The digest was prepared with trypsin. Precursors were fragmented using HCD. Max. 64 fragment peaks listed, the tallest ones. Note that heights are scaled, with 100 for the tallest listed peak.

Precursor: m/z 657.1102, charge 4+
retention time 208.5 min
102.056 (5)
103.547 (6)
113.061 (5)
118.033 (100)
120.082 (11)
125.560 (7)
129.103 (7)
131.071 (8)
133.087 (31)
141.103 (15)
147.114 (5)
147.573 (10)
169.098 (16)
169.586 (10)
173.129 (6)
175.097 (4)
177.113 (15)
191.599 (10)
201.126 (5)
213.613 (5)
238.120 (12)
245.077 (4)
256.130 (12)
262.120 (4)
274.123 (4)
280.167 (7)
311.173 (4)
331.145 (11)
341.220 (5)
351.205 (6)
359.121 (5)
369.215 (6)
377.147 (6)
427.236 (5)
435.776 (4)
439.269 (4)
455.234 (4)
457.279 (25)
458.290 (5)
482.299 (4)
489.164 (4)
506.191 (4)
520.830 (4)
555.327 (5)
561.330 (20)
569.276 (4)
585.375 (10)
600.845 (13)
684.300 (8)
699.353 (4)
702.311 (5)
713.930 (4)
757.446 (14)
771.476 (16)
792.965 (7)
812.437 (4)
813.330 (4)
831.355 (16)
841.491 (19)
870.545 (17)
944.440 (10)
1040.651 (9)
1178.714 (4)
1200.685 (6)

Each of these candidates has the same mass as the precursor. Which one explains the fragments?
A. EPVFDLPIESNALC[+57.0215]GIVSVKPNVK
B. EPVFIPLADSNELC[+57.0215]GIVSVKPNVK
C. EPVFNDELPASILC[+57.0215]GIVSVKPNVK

Chosen: C (EPVFNDELPASILC[+57.0215]GIVSVKPNVK).

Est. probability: 99%
Labelled peaks: 102.056 -> a1; 120.082 -> imm(F); 129.103 -> y1-18; 147.114 -> y1; 238.120 -> int PAS-18; 256.130 -> int PAS; 311.173 -> int PNV; 331.145 -> int LC[+57.0215]G; 359.121 -> int NDE; 369.215 -> int LPAS; 377.147 -> int FND; 435.776 -> y8^2; 439.269 -> y4-18; 455.234 -> b4-18; 457.279 -> y4; 482.299 -> int PASIL; 506.191 -> int FNDE; 520.830 -> y10^2; 561.330 -> y16^3; 569.276 -> b5-18; 585.375 -> y5; 600.845 -> y11^2; 684.300 -> b6-18; 702.311 -> b6; 713.930 -> y13^2; 757.446 -> y14^2; 771.476 -> y7; 792.965 -> y15^2; 831.355 -> b7; 841.491 -> y16^2; 870.545 -> y8; 944.440 -> b8; 1040.651 -> y10; 1200.685 -> y11